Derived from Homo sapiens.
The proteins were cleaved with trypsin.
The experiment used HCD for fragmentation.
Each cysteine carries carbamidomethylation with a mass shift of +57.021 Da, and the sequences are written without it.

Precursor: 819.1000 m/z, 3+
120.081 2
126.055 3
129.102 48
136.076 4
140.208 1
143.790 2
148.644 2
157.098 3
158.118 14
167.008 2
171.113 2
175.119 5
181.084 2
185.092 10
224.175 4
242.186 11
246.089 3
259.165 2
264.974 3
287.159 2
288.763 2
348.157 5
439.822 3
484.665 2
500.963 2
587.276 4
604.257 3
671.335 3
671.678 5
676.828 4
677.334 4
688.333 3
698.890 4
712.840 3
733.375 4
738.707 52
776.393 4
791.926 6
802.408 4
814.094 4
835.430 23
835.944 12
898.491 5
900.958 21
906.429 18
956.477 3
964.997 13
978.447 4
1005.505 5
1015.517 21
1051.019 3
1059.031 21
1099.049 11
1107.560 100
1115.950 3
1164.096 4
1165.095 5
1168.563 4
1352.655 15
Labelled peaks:
mz,ion
175.119,y1 +R
898.491,y7
698.890,y11(2+)
791.926,y13(2+) +GE
835.430,y14(2+) +S
900.958,y15(2+) +M
964.997,y16(2+) +Q
1015.517,y17(2+) +T
1059.031,y18(2+) +S
1107.560,y19(2+) +P
738.707,y19(3+)
1164.096,y20(2+) +L
242.186,b2 +KL
956.477,y16-NH3(2+)
1099.049,y19-NH3(2+)
224.175,b2-H2O
157.098,internal PS-CO
185.092,internal PS
Rank 1: KLPSTQMSGETLQRPVWNINR
Posterior probability: 0.99
Modifications: none | Elemental formula: C106H175N33O32S | Calculated mass: 2454.2802 Da | Error: -0.8 ppm | Matched intensity: 59% | Taxon: Homo sapiens